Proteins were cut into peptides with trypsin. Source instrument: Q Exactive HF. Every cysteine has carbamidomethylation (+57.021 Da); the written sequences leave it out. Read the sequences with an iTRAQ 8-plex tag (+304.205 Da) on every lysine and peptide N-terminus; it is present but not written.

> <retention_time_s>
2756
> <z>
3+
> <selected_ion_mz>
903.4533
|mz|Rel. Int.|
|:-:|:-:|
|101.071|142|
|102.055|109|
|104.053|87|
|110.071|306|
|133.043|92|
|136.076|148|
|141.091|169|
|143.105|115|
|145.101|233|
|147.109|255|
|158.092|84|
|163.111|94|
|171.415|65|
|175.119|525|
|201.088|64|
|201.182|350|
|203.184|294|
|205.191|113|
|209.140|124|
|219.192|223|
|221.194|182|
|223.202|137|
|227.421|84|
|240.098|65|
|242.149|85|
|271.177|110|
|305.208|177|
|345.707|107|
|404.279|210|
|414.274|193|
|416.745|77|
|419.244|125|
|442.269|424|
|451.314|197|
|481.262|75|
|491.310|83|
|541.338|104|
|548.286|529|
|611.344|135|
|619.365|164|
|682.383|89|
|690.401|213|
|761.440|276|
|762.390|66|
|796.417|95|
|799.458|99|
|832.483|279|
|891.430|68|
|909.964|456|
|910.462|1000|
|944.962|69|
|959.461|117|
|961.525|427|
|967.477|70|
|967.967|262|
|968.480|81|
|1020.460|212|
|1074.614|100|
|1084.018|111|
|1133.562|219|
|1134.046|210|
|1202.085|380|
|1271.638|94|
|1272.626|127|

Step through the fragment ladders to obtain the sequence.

The precursor, m/z 903.4533 with charge state 3+, has neutral mass 2707.338 Da.

y-ion ladder, read starting at the C-terminus, from H2O plus a proton (19.018):
y1 451.314: +432.296 = K(+304.21)
y2 611.344: +160.030 = C(+57.02)
y3 682.383: +71.039 = A
y4 796.417: +114.034 = N
Whole peptide (MH+) minus the last y ion: 1911.93 = residues left unassigned

b-ion series, N-terminus onward, starting at 1.007 (a proton):
b1 404.279: +403.272 = V with the terminal +304.21
b2 491.310: +87.031 = S
b3 619.365: +128.055 = Q
b4 690.401: +71.036 = A
b5 761.440: +71.039 = A
b6 832.483: +71.043 = A
b7 961.525: +129.042 = E
b8 1074.614: +113.089 = L/I

Between the cleavages of b 1074.614 and y 796.417, by the precursor mass: 838.32 = residues left unassigned

Sequence with mass gaps: VSQAAAEL<gap 838.32>NACK. Read L as L or I.

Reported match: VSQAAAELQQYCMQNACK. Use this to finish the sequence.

838.32: QQYC(+57.02)MQ, 838.310 by calculation
Total: 2707.334 Da calculated, 2707.338 Da from the precursor.

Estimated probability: 0.99
What each peak is:
| m/z | ion |
|---|---|
| 451.314 | y1+ |
| 611.344 | y2+ |
| 682.383 | y3+ |
| 796.417 | y4+ |
| 404.279 | b1+ |
| 491.310 | b2+ |
| 619.365 | b3+ |
| 690.401 | b4+ |
| 761.440 | b5+ |
| 832.483 | b6+ |
| 961.525 | b7+ |
| 1074.614 | b8+ |
| 101.071 | Imm-Q |
| 102.055 | Imm-E |
| 104.053 | Imm-M |
| 133.043 | Imm-C(cam) |
| 136.076 | Imm-Y |